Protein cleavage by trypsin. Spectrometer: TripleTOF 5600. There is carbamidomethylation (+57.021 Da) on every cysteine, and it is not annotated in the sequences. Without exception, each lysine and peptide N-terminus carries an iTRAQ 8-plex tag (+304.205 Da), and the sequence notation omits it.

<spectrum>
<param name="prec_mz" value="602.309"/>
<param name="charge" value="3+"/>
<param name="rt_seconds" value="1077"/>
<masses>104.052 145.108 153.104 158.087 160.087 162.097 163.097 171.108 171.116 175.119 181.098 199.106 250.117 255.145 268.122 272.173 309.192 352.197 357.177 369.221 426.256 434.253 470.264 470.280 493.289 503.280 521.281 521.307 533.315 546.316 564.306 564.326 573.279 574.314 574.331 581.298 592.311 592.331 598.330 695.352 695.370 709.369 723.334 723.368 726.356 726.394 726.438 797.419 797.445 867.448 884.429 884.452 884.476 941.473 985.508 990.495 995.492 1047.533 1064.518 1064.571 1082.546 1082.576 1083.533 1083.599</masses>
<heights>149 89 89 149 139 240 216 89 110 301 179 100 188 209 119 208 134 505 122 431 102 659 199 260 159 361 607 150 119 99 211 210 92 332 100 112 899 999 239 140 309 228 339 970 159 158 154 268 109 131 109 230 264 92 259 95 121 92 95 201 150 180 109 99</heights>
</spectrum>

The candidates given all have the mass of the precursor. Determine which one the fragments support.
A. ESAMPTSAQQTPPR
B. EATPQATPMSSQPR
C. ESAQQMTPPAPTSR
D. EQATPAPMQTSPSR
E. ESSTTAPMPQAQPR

Option A.

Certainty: 99%
Ion assignments:
175.119: y1
272.173: y2
369.221: y3
470.280: y4
598.330: y5
726.394: y6
797.419: y7
884.452: y8
985.508: y9
1082.546: y10
434.253: b1
521.281: b2
592.331: b3
723.368: b4
255.145: y2-NH3
352.197: y3-NH3
581.298: y5-NH3
709.369: y6-NH3
867.448: y8-NH3
503.280: b2-H2O
574.314: b3-H2O
990.495: b7-H2O
493.289: a2
564.326: a3
695.370: a4
181.098: int. PT-H2O
199.106: int. PT
357.177: int. PTSA
104.052: immonium M